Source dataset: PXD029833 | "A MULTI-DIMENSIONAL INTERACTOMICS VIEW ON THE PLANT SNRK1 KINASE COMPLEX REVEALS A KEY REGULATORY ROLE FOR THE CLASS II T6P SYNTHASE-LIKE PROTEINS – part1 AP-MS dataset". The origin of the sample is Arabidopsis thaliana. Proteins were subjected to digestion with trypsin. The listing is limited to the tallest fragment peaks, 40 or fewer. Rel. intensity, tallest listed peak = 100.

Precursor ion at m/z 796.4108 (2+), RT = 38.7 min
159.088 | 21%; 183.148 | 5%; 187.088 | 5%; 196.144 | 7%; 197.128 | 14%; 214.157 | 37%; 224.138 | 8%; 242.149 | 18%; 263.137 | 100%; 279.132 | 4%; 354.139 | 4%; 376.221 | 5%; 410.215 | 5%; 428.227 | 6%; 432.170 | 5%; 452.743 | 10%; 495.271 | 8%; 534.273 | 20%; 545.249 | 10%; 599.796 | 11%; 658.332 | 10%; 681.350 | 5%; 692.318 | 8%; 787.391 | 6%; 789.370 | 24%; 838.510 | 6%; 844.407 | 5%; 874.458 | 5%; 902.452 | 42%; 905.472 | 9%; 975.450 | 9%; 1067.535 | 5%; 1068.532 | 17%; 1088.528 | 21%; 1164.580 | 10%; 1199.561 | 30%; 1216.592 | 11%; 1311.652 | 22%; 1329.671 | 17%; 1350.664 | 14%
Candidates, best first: {"QIWPLFHYMLPF": "good"}
Modifications: none; Molecular formula: C82H110N16O15S; Explained intensity: 73%; Bond coverage: 5 of 11; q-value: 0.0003; Species: Arabidopsis thaliana; Precursor neutral mass: 1590.807 Da; Order not fixed by the main ion series: Q1-I2, L5-M9, P11-F12
Assignments: 159.09 imm. W | 214.16 a2 | 224.14 b2-18 | 242.15 b2 | 263.14 y2 | 376.22 y3 | 410.22 b3-18 | 428.23 b3 | 432.17 internal HYM | 452.74 b7-18^2+ | 495.27 internal PLFH | 534.27 y8^2+ | 545.25 internal HYML | 599.80 b9-18^2+ | 658.33 internal PLFHY | 789.37 internal PLFHYM | 1067.54 y8 | 1068.53 b8-17 | 1164.58 y9 | 1199.56 b9-17 | 1216.59 b9 | 1311.65 b10-18 | 1329.67 b10 | 1350.66 y10